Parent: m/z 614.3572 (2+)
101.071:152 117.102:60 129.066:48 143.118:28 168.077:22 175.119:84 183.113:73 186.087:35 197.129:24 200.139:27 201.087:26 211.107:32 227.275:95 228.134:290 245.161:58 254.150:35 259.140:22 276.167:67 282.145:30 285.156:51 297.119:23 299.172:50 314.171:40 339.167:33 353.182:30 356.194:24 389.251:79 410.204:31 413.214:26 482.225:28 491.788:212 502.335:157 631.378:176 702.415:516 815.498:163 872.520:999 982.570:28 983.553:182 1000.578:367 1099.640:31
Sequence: GAVQGIAELITR (confidence 0.99)
Formula: C53H94N16O17; Calculated mass: 1226.6983 Da; Backbone bonds with an ion: 10 of 11
Identified fragments:
175.119 → y1
276.167 → y2
389.251 → y3
502.335 → y4
631.378 → y5
702.415 → y6
815.498 → y7
872.520 → y8
1000.578 → y9
1099.640 → y10
129.066 → b2
228.134 → b3
356.194 → b4
413.214 → b5
259.140 → y2-NH3
982.570 → y9-H2O
983.553 → y9-NH3
491.788 → y9-H2O++
339.167 → b4-NH3
101.071 → a2
200.139 → a3
186.087 → QG internal
201.087 → AE internal
285.156 → VQG internal
299.172 → AVQ internal
314.171 → IAE internal

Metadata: Digestion of the proteins employed trypsin. Precursor fragmentation: HCD.